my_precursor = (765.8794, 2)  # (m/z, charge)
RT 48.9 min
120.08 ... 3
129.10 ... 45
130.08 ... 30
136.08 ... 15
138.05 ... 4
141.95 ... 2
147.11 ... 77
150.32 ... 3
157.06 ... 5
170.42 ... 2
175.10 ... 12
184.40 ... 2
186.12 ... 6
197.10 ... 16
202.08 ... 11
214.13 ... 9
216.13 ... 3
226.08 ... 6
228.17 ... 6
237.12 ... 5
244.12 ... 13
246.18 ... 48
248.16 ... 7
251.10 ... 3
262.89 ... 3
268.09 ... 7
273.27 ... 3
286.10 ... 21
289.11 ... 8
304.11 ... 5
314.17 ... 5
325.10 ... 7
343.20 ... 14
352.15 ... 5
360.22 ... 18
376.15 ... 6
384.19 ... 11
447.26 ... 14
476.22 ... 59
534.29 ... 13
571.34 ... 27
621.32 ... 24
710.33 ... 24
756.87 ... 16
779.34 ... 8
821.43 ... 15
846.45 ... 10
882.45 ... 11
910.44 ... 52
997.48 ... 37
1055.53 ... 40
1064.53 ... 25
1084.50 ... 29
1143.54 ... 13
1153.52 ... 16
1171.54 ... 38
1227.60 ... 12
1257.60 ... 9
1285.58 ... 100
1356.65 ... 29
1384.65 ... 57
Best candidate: GRFDYASLSSSNVK
Confidence in the match: 99%
Modifications: none
Monoisotopic mass: 1529.7474 Da
Bond coverage: 9 of 13
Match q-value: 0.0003
Protein: Uncharacterized protein (POCTA_138.1.T1070186, A0A8S1WZQ4)
Residues: 2172-2185
Measured neutral mass: 1529.744 Da
Residues whose order the peaks leave open: G1-R2, F3-D4, Y5-A6, S7-L8
Identified fragments: 120.08: immonium F, 129.10: y1-H2O, 130.08: y1-NH3, 136.08: immonium Y, 147.11: y1, 197.10: b2-NH3, 214.13: b2, 228.17: y2-H2O, 246.18: y2, 289.11: internal-SSN, 343.20: y3-NH3, 360.22: y3, 376.15: internal-SSSN, 447.26: y4, 476.22: b4, 534.29: y5, 621.32: y6, 710.33: b6, 756.87: precursor-H2O^2, 779.34: b7-H2O, 821.43: y8, 882.45: a8, 910.44: b8, 997.48: b9, 1055.53: y10, 1084.50: b10, 1143.54: a11, 1153.52: b11-H2O, 1171.54: b11, 1285.58: b12, 1356.65: a13, 1384.65: b13

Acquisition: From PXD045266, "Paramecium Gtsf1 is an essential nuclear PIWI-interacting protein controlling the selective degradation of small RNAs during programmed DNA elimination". Organism of origin: Paramecium triaurelia. Conditions of this sample: strain: 51; material: whole cells; time: about 1.5 h before onset of autogamy; extract: anti-FLAG immunoprecipitation. The proteins were cleaved with trypsin. Spectrometer: LTQ Orbitrap Elite.